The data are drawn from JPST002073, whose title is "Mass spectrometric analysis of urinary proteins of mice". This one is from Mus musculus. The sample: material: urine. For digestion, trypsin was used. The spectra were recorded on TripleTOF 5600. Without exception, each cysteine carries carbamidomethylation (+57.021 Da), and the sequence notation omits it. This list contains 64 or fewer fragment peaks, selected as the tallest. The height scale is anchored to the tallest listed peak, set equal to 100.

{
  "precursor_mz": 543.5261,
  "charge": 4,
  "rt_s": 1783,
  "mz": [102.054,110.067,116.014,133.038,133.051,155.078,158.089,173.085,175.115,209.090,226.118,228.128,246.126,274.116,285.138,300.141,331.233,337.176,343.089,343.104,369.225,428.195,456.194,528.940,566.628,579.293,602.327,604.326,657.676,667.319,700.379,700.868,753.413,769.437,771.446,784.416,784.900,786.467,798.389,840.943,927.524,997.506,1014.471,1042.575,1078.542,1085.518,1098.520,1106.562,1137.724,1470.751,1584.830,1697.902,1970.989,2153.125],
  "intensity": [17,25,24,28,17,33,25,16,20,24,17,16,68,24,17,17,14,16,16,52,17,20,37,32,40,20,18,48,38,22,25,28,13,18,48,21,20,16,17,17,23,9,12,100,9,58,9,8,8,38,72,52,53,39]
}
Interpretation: EACIINANKDDRPEGLSLR (99%)
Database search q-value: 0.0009 | Species: Mus musculus | Neutral mass: 2170.075 Da | Stretches of unproven order: E1-A2, N8-K9, P13-R19
Fragment ions:
- y7+, 771.45
- y8+, 927.52
- y9+, 1042.58
- y10++, 579.29
- y12++, 700.38
- y13+, 1470.75
- y14+, 1584.83
- y14+++, 528.94
- y15+, 1697.90
- y15+++, 566.63
- y16+++, 604.33
- y17+, 1970.99
- y17+++, 657.68
- y1-NH3+, 158.09
- y7-H2O+, 753.41
- y15-NH3++, 840.94
- b3-H2O+, 343.10
- b4-H2O+, 456.19
- a1+, 102.05